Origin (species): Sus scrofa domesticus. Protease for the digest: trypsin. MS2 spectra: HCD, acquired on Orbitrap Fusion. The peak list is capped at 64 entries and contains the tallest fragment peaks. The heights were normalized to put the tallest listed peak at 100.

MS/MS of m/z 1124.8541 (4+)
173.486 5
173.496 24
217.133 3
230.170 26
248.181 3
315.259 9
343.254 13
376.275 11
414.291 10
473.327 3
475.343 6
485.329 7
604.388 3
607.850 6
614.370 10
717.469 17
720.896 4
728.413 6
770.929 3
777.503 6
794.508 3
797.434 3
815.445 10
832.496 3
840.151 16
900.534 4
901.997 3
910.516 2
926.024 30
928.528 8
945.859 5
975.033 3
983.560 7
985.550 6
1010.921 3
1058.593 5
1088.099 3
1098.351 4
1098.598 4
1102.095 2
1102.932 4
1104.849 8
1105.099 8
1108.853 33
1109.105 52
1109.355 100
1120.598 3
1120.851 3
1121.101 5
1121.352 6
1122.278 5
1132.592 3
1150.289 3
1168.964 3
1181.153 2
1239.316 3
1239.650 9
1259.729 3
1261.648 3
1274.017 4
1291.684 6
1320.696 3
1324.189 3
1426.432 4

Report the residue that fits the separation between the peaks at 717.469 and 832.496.
For a gap of 115.027, the match is aspartate (D), with residue mass 115.027.

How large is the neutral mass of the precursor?
Using (m/z − 1.00728) × 4, the mass is 4495.387 Da.

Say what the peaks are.
  230.17 tag ion
  315.26 a1
  343.25 b1
  376.28 y1
  414.29 b2
  475.34 y2
  485.33 b3
  604.39 y3
  607.85 y8++
  614.37 b4
  717.47 y4
  720.90 y10++
  728.41 b5
  797.43 b6-H2O
  815.45 b6
  832.50 y5
  840.15 y20+++
  900.53 a7
  910.52 b7-H2O
  926.02 y14++
  928.53 b7
  945.86 y23+++
  985.55 b8
  1058.59 y7
  1108.85 precursor-CH4SO++++
  1109.11 precursor-CH4SO++++ M+1
  1109.36 precursor-CH4SO++++ M+2
  1120.60 precursor-NH3++++
  1120.85 precursor-NH3++++ M+1
  1121.10 precursor-NH3++++ M+2
  1121.35 precursor-NH3++++ M+3
  1122.28 y28+++
  1132.59 b9
  1259.73 y20++

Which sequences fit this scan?
[+229.1629]-IAAENSIGM[+15.9949]GPFVETTDALVIRDPITVPERPEDLEVK[+229.1629] [99%]